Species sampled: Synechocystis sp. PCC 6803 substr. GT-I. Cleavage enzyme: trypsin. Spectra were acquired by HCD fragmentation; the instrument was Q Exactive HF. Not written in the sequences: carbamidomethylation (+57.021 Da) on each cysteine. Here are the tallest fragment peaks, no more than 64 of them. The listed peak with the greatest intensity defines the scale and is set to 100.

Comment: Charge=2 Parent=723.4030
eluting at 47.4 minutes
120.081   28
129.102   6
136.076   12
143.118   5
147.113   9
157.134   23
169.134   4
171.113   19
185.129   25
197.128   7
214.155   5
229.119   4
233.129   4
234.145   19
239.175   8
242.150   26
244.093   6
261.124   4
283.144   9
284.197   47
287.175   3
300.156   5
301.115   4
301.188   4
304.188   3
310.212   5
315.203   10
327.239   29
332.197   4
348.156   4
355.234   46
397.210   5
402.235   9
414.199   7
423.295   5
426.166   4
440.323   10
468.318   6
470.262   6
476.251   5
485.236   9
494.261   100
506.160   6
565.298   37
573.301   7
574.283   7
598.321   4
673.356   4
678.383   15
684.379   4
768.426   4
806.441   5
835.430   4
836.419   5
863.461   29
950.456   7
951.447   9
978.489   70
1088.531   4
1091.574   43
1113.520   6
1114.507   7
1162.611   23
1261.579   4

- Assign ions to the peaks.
  147.113 y1+, 234.145 y2+, 397.210 y3+, 494.261 y4+, 565.298 y5+, 678.383 y6+, 806.441 y7+, 863.461 y8+, 978.489 y9+, 1091.574 y10+, 1162.611 y11+, 171.113 b2+, 284.197 b3+, 355.234 b4+, 468.318 b5+, 768.426 b8+, 129.102 y1-H2O+, 476.251 y4-H2O+, 573.301 y11-NH3++, 143.118 a2+, 327.239 a4+, 440.323 a5+, 157.134 LA-CO internal, 185.129 LA internal, 214.155 QI-CO internal, 229.119 IN[Deamidated] internal, 233.129 PY-CO internal, 242.150 QI internal, 261.124 PY internal, 300.156 AIN[Deamidated] internal, 301.115 N[Deamidated]GQ internal, 348.156 PYS internal, 414.199 IN[Deamidated]GQ internal, 136.076 imm. Y

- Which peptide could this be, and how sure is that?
  LGLAIN[Deamidated]GQIAPYSK
ID confidence: secure, 99%
Other possibilities: none close